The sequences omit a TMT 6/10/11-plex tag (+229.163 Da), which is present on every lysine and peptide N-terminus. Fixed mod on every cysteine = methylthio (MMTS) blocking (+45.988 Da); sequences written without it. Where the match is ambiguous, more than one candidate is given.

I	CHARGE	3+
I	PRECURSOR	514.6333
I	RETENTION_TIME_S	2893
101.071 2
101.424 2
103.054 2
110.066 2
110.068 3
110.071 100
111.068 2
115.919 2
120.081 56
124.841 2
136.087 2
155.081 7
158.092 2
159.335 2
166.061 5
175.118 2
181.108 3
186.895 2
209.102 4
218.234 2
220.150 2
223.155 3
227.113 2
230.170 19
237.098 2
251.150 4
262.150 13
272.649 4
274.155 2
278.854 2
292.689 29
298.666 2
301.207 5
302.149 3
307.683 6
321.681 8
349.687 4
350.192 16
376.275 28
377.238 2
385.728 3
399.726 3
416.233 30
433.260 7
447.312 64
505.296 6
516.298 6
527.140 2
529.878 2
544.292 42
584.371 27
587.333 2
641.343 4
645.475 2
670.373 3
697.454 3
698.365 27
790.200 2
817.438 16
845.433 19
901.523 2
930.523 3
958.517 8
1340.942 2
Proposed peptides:
* ADQPGFLHAK, probability 99%
PTMs: only the fixed ones | Intensity explained: 80% | Species: Oryctolagus cuniculus | Stretches of unproven order: none
Peak labels: 101.071 [imm Q], 110.071 [imm H], 120.081 [imm F], 155.081 [int PG], 181.108 [int HA-CO], 209.102 [int HA], 223.155 [int LH-CO], 230.170 [cleaved tag], 251.150 [int LH], 292.689 [y(3)^2], 301.207 [b(1)], 302.149 [int PGF], 376.275 [y(1)], 416.233 [b(2)], 447.312 [y(2)], 516.298 [a(3)], 544.292 [b(3)], 584.371 [y(3)], 641.343 [b(4)], 670.373 [a(5)], 697.454 [y(4)], 698.365 [b(5)], 817.438 [a(6)], 845.433 [b(6)], 930.523 [a(7)], 958.517 [b(7)]

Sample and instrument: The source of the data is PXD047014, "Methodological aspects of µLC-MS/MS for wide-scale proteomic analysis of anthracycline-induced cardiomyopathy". Source organism: Oryctolagus cuniculus. Experimental condition: strain: New Zealand White; material: left ventricular myocardium; tmt channels: daunorubicin-treated and saline control, 3 animals each. The digesting enzyme was trypsin. Acquisition details: instrument Q Exactive, fragmentation HCD.